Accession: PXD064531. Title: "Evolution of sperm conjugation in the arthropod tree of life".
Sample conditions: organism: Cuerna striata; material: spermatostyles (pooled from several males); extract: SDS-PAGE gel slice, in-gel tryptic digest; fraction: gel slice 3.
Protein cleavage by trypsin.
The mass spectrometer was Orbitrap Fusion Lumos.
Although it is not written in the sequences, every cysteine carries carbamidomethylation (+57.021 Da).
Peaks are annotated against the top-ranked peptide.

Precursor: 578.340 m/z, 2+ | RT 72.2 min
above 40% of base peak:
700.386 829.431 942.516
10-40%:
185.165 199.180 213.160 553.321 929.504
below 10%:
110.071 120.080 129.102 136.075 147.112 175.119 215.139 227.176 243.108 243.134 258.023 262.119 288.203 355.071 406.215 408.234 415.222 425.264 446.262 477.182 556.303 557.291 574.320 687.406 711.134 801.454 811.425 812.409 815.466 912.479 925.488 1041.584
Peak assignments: 129.102 y1-H2O, 147.112 y1, 199.180 a2, 227.176 b2, 408.234 y7++, 446.262 y4, 556.303 y5-H2O, 557.291 y5-NH3, 574.320 y5, 687.406 y6, 815.466 y7, 912.479 y8-NH3, 929.504 y8
Peptide: LINQLQDALK (99%)
Monoisotopic mass: 1154.6659 Da
Explained intensity: 20%
Order taken from the database: D7-L9
Probable co-eluting peptide: LVIEFQHLR (2+, m/z 577.84): 175.119 y1, 213.160 b2, 288.203 y2, 425.264 y3, 553.321 y4, 700.386 y5, 829.431 y6, 942.516 y7, 1041.584 y8